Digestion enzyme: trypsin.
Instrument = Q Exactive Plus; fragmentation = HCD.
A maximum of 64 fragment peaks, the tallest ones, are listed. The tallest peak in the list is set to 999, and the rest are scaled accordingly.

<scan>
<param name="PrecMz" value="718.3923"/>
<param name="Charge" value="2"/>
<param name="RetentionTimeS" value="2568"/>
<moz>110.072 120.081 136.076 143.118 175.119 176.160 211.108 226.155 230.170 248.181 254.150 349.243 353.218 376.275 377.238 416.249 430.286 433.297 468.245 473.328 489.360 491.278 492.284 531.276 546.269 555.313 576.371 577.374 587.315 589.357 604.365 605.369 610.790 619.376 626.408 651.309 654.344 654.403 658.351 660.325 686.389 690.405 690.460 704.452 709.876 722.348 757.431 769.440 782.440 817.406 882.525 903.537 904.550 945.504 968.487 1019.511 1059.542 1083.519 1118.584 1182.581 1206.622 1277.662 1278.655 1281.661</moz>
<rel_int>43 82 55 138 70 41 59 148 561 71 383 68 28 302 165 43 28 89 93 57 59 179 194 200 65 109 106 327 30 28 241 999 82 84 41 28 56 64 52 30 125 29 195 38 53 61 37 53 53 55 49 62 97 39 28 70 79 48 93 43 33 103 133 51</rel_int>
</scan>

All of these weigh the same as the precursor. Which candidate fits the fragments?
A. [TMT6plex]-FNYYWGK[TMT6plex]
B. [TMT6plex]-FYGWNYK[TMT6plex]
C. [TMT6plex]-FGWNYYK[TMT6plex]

Chosen: A ([TMT6plex]-FNYYWGK[TMT6plex]).

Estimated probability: 0.99
Fragment ions:
120.081 immonium F
136.076 immonium Y
230.170 cleaved tag
349.243 a1
376.275 y1
377.238 b1
433.297 y2
491.278 b2
619.376 y3
654.344 b3
709.876 prec-NH3++
782.440 y4
817.406 b4
945.504 y5
1059.542 y6